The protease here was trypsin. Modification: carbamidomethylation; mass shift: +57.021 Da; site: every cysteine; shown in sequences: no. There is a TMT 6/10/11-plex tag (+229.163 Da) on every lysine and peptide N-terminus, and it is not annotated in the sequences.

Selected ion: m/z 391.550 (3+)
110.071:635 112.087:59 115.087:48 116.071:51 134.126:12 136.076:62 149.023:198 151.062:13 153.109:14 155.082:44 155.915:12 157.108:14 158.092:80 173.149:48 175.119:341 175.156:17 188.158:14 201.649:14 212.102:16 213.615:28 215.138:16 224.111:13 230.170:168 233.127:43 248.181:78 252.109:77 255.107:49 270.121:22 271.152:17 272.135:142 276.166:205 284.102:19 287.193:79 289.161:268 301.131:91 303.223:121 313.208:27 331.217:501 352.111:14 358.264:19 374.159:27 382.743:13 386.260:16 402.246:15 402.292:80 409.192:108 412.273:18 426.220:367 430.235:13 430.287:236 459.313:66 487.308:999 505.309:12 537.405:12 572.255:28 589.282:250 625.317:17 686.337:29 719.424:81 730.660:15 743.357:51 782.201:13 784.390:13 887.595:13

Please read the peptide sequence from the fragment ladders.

The neutral mass calculated from the precursor m/z 391.550 and charge 3+ is 1171.628 Da.

In the y series, reading runs from the C-terminus and begins at water plus a proton (19.018):
y1 175.119: +156.101 = R
y2 289.161: +114.042 = N
y3 426.220: +137.059 = H
y4 589.282: +163.062 = Y
y5 686.337: +97.055 = P
y6 743.357: +57.020 = G
Taking the last y ion from MH+ leaves 429.28 = possibly L/I + S, or T + V, after taking off the terminal +229.16 (order not shown)

b fragments, read from the N-terminus, starting with one proton (1.007):
b1 331.217: +330.210 = T with the terminal +229.16
b2 430.287: +99.070 = V
b3 487.308: +57.021 = G

Result: TVGPYHNR, 1171.630 Da (calculated).

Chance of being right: 0.99
Annotated peaks: 175.119 is y1, 289.161 is y2, 426.220 is y3, 213.615 is y3++, 589.282 is y4, 686.337 is y5, 743.357 is y6, 331.217 is b1, 430.287 is b2, 487.308 is b3, 157.108 is y1-H2O, 158.092 is y1-NH3, 271.152 is y2-H2O, 272.135 is y2-NH3, 409.192 is y3-NH3, 572.255 is y4-NH3, 412.273 is b2-H2O, 303.223 is a1, 402.292 is a2, 459.313 is a3, 155.082 is internal GP, 252.109 is internal HN, 301.131 is internal YH, 110.071 is imm H, 112.087 is imm R-NH3, 136.076 is imm Y, 230.170 is whole tag